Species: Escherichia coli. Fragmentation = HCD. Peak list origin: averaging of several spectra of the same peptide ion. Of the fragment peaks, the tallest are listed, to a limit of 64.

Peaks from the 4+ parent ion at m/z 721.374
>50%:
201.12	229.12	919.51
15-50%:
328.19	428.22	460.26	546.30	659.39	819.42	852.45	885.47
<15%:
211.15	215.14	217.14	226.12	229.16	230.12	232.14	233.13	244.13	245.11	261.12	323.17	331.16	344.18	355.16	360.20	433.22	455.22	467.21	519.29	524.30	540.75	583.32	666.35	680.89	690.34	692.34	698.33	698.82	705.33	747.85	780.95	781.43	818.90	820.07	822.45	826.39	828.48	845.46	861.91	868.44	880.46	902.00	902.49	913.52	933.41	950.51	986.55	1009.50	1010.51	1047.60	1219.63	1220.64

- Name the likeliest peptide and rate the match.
  DLVVDMTHFIESLEAIKPYIIGNSR, carrying a sodium ion in place of a proton (+21.982 Da) at an undetermined site (very high, 99%)

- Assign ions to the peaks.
  919.51 [y8], 201.12 [a2], 229.12 [b2], 852.45 [y22+++], 819.42 [y21+++], 546.30 [y5], 328.19 [b3], 460.26 [y8++], 885.47 [y23+++], 659.39 [y6], 1047.60 [y9], 433.22 [y4], 822.45 [y7], 524.30 [y9++], 933.41 [b8], 845.46 [y15++], 261.12 [PY internal], 467.21 [b8++], 826.39 [b14++], 861.91 [b15++], 540.75 [b9++], 902.49 [y16++ M+1], 705.33 [b12++], 233.13 [PY-CO internal], 680.89 [y12++], 902.00 [y16++], 780.95 [y14++], 1219.63 [y21-H2O++]

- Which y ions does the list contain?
  y4, y5, y6, y7, y8, y9, y12, y14, y15, y16, y21, y22 and y23.

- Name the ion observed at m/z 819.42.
  For m/z 819.42, the assignment is y21+++: the last 21 residues (DMTHFIESLEAIKPYIIGNSR), charge 3+.